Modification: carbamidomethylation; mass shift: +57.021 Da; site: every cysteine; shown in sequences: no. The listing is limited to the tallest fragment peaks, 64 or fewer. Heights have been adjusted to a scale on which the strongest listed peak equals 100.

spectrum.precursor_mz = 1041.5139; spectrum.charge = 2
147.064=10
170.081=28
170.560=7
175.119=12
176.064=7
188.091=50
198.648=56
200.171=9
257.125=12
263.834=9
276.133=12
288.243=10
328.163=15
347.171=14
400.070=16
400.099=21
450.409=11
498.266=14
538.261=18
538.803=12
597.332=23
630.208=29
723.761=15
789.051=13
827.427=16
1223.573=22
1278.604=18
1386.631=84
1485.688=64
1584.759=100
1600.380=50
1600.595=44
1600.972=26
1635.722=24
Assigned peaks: 175.12: y1; 257.13: b3; 328.16: b4; 498.27: b6; 538.26: y4; 597.33: b7; 1223.57: y10; 1386.63: y11; 1485.69: y12; 1584.76: y13
Candidate: GAQAAVVVYDITNQNSFER
Confidence: 90%
Formula: C90H140N26O31; Calculated monoisotopic mass: 2081.0178 Da; Mass error: -2.2 ppm; Matched intensity: 42%; Cleavages seen: 8 of 18; Observed mass: 2081.013 Da; Residues whose order the peaks leave open: G1-Q3, A5-V6, D10-N15, S16-E18

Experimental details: Source organism: Schistosoma mansoni. Recorded for this sample: material: esophageal fragment of adult worm; time: adult, 45 days after mouse infection. The protease used was trypsin. Data acquired on Q Exactive HF.